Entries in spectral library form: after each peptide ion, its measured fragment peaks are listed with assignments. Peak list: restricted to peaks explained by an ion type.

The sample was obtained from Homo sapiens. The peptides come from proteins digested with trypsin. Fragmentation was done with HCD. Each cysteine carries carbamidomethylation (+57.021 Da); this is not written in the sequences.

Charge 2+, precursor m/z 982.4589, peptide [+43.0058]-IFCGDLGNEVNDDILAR
246.16 16 (y2); 304.16 11 (b2); 333.09 35 (int(CGD));
343.16 12 (int(NEV)); 359.24 25 (y3); 400.18 14 (int(DLGN));
472.33 18 (y4); 480.16 59 (int(FCGD)); 587.35 21 (y5);
636.24 9 (b5); 702.37 10 (y6); 816.42 49 (y7);
895.91 9 (y16-17^2); 904.42 8 (y16^2); 915.49 34 (y8);
1044.54 30 (y9); 1158.57 28 (y10); 1198.58 14 (y11-17);
1215.60 100 (y11); 1328.69 26 (y12); 1443.70 9 (y13);
1500.74 35 (y14); 1660.73 11 (y15)
Est. probability: 0.99

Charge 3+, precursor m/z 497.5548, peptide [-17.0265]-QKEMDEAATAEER
145.10 14 (int(AT-28)); 155.08 8 (int(AT-18)); 158.09 6 (y1-17);
173.09 16 (int(AT)); 175.12 30 (y1); 222.12 6 (b2-18);
240.14 19 (b2); 245.08 14 (int(DE)); 287.14 5 (y2-17);
303.15 12 (y5^2); 304.16 44 (y2); 316.11 5 (int(DEA));
329.66 17 (y6-18^2); 351.17 13 (b3-18); 365.18 7 (y7-18^2);
369.18 14 (b3); 372.65 5 (b6^2); 415.19 6 (y3-18);
433.21 54 (y3); 491.55 16 (precursor-18^3); 500.22 19 (b4);
504.24 76 (y4); 587.28 6 (y5-18); 597.24 9 (b5-18);
605.29 100 (y5); 615.25 32 (b5); 658.32 40 (y6-18);
676.33 48 (y6); 726.27 12 (b6-18); 729.35 18 (y7-18);
744.29 32 (b6); 747.36 9 (y7); 797.31 12 (b7-18);
815.33 24 (b7); 886.36 5 (b8)
Est. probability: 0.99

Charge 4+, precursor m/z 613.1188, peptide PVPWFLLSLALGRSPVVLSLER
120.08 7 (immonium F); 169.14 48 (a2); 173.13 21 (int(LS-28));
175.12 30 (y1); 183.11 6 (int(LS-18)); 185.17 16 (int(VL-28));
197.13 31 (b2); 201.13 15 (int(LS)); 213.16 10 (int(VL));
256.15 21 (int(PW-28)); 272.16 6 (int(SLA)); 284.14 44 (int(PW));
296.20 12 (int(PVV)); 304.17 9 (y2); 417.25 15 (y3);
431.21 52 (int(PWF)); 504.28 73 (y4); 544.30 36 (int(PWFL));
599.34 10 (a5); 606.86 56 (y11^2); 617.37 61 (y5);
627.33 47 (b5); 657.38 21 (int(PWFLL)); 663.41 63 (y12^2);
698.93 100 (y13^2); 712.43 8 (a6); 716.44 34 (y6);
740.42 60 (b6); 744.42 10 (int(PWFLLS)); 755.47 28 (y14^2);
755.97 28 (y14^2 iso1); 769.46 6 (b14^2); 798.99 63 (y15^2);
853.51 12 (b7); 855.53 19 (y16^2); 912.57 20 (y8);
922.53 17 (b8-18); 940.54 13 (b8); 985.61 7 (y18^2);
986.10 9 (y18^2 iso1); 999.60 12 (y9); 1195.70 6 (y11-17)
Est. probability: 0.99

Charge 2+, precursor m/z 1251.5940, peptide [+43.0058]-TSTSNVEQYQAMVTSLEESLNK
201.12 7 (int(VT)); 228.13 8 (int(LN)); 261.16 18 (y2);
315.13 25 (b3-18); 333.14 9 (b3); 357.18 7 (int(VEQ));
402.16 20 (b4-18); 461.27 28 (y4); 534.21 8 (b5);
616.26 19 (b6-17); 633.28 94 (b6); 719.36 43 (y6);
762.33 16 (b7); 832.44 18 (y7); 919.47 37 (y8);
1020.52 100 (y9); 1053.45 36 (b9); 1119.59 59 (y10);
1321.67 67 (y12); 1449.73 62 (y13); 1612.79 62 (y14);
1723.83 15 (y15-17); 1740.84 33 (y15); 1852.87 13 (y16-17);
1869.89 80 (y16); 1968.95 13 (y17)
Est. probability: 0.99

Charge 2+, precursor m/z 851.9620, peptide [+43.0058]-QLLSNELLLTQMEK
227.18 5 (int(LL)); 230.11 5 (int(TQ)); 244.09 5 (int(NE));
258.14 6 (y2-18); 261.09 5 (int(ME)); 268.13 6 (b2-17);
276.15 7 (y2); 285.16 100 (b2); 331.13 5 (int(SNE));
357.18 6 (int(NEL)); 381.22 6 (b3-17); 389.15 7 (int(QME));
398.24 23 (b3); 407.20 16 (y3); 444.21 10 (int(LSNE));
485.28 7 (b4); 490.20 9 (int(TQME)); 517.25 5 (y4-18);
518.23 10 (y4-17); 535.25 18 (y4); 636.30 46 (y5);
711.33 9 (b6-17); 728.36 32 (b6); 749.39 42 (y6);
841.44 9 (b7); 862.47 34 (y7); 975.55 31 (y8);
1104.60 12 (y9); 1218.64 23 (y10); 1287.66 5 (y11-18);
1288.64 12 (y11-17); 1305.67 71 (y11); 1418.76 25 (y12);
1531.84 18 (y13)
Est. probability: 0.99